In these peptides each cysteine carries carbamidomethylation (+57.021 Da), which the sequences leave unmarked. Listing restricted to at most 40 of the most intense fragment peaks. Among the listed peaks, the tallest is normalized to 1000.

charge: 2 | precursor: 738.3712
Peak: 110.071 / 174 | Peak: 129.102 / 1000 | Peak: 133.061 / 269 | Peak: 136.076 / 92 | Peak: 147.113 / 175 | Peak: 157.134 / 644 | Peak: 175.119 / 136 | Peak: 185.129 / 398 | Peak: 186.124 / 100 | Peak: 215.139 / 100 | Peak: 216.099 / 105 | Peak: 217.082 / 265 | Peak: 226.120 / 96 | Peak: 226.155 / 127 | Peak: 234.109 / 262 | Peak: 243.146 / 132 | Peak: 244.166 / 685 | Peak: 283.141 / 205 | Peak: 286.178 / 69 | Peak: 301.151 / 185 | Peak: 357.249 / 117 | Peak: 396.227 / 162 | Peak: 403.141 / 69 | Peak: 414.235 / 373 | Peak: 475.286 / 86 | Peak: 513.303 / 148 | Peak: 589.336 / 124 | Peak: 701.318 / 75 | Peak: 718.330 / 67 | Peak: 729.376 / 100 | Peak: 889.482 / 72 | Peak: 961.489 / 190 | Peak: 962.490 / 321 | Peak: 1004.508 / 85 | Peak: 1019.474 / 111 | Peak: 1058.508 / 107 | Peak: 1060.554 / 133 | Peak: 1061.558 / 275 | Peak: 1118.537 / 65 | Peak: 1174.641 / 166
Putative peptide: ALTDADNSVNKLTN
P(correct): 0.99
Elemental formula: C60H102N18O25
Calculated monoisotopic mass: 1474.7264 Da
Bonds covered: 9 of 13
Observed mass: 1474.728 Da
Matched peaks: y1 +N at 133.061, y2 +T at 234.109, y4 +KL at 475.286, y5 +N at 589.336, y8 +NSV at 889.482, y9 +D at 1004.508, b2 +AL at 185.129, b3 +T at 286.178, b7 at 701.318, y2-18 at 216.099, y2-17 at 217.082, y10-17 at 1058.508, a2 at 157.134, parent-18^2 at 729.376, internal NSV-18 at 283.141, internal NSV at 301.151

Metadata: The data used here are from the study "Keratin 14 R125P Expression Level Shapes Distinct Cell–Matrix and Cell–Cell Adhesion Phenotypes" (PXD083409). The sample under study is from Homo sapiens. Experimental condition: material: integrin adhesion complexes from keratinocytes; time: 72 h culture; extract: DTBP-crosslinked integrin adhesion complex isolation, in-gel trypsin digestion. Digested with trypsin. The peptides were measured on Q Exactive HF.